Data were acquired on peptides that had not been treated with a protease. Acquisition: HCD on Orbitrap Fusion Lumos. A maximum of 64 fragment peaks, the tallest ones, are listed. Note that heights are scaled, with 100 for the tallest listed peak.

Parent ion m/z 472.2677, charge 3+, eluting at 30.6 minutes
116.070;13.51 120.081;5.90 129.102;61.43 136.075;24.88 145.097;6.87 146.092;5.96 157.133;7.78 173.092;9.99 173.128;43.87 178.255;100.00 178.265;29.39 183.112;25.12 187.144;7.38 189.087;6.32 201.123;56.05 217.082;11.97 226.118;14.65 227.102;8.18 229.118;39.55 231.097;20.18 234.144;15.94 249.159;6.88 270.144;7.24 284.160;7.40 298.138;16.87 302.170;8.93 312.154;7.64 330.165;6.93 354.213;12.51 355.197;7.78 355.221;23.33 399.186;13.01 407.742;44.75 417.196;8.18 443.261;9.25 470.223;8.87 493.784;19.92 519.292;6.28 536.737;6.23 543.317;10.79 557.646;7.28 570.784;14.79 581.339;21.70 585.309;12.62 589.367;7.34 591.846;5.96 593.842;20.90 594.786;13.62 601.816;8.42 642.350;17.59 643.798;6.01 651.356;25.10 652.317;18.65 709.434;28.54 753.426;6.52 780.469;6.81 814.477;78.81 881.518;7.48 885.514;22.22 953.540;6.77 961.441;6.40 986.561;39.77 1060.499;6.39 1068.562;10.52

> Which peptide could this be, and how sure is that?
LDTVTAPQKNLKS, 0.99

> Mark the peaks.
201.123: a2; 229.118: b2; 234.144: y2; 270.144: internal TAP; 302.170: a3; 312.154: b3-H2O; 330.165: b3; 354.213: internal PQK; 407.742: y7++; 417.196: internal DTVT; 443.261: y8++; 493.784: y9++; 543.317: y10++; 581.339: internal PQKNL; 589.367: y5; 593.842: y11++; 642.350: y12-H2O++; 651.356: y12++; 709.434: internal PQKNLK; 814.477: y7; 885.514: y8; 986.561: y9; 1068.562: b10

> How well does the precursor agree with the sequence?
The deviation from the calculated m/z of 472.2682 is -1.0 ppm.

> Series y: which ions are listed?
y2, y5, y7, y8, y9, y10, y11 and y12.